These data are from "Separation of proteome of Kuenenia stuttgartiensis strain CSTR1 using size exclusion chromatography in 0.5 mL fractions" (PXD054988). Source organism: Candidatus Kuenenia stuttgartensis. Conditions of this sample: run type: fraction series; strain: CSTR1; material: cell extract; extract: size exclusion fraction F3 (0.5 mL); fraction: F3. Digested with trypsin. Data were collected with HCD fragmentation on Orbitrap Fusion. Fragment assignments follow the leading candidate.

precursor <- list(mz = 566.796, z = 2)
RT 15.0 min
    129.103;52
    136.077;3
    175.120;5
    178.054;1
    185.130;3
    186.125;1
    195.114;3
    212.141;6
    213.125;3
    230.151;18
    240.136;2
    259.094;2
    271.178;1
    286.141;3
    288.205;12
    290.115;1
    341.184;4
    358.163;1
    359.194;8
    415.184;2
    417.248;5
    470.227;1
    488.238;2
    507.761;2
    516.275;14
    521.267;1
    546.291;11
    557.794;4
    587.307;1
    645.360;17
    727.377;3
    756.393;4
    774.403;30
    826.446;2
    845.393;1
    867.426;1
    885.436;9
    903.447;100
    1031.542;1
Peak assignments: 175.120 y1; 212.141 b2-H2O; 213.125 b2-NH3; 230.151 b2; 259.094 internal-EE; 271.178 y2-NH3; 288.205 y2; 341.184 b3-H2O; 358.163 internal-EEV; 359.194 b3; 417.248 y3; 470.227 b4-H2O; 488.238 b4; 507.761 y8-NH3++; 516.275 y8++; 546.291 y4; 557.794 precursor-H2O++; 587.307 b5; 645.360 y5; 756.393 y6-H2O; 774.403 y6; 845.393 b7; 885.436 y7-H2O; 903.447 y7; 1031.542 y8
Interpretation: TKEEVEELR
Match confidence: almost certain, 99%
Chemical formula: C47H81N13O19; Calculated mass: 1131.5772 Da; Matched intensity: 77%; Cleavages seen: 8 of 8; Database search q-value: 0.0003; Protein: Small ribosomal subunit protein uS5 (rpsE, Q1Q159); Precursor neutral mass: 1131.577 Da